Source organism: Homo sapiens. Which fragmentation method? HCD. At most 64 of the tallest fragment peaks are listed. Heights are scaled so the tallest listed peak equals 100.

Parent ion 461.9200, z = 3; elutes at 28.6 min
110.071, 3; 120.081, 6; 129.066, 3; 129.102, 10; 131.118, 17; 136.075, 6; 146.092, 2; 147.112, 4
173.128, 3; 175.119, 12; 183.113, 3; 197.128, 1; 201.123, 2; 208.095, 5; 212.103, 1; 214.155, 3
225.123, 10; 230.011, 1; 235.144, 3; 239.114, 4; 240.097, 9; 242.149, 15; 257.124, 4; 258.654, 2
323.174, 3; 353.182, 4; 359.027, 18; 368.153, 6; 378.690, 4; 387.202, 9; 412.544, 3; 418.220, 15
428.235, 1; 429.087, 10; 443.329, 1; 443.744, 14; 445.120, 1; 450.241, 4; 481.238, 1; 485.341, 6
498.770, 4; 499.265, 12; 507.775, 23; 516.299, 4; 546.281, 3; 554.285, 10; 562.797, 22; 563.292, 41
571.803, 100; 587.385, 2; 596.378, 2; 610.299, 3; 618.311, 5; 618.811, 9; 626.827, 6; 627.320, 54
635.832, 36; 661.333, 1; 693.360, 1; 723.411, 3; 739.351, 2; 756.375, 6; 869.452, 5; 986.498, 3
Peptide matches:
- LQQQLQEANRR, near certain, 99%
Modified residues: none | Monoisotopic mass: 1382.7379 Da | Error: +0.2 ppm | Protein match: GA-binding protein subunit beta-2 (GABPB2, Q8TAK5)
Identified fragments: y1 (175.119), y4 (516.299), y4²⁺ (258.654), y5²⁺ (323.174), y6²⁺ (387.202), y7²⁺ (443.744), y8²⁺ (507.775), y9²⁺ (571.803), y10²⁺ (635.832), b2 (242.149), y3-NH3 (428.235), y6-NH3 (756.375), y6-NH3²⁺ (378.690), y7-NH3 (869.452), y8-H2O²⁺ (498.770), y9-H2O²⁺ (562.797), y9-NH3²⁺ (563.292), y10-H2O²⁺ (626.827), y10-NH3²⁺ (627.320), b2-NH3 (225.123), b3-NH3 (353.182), b4-NH3 (481.238), a2 (214.155), internal-QQ (257.124)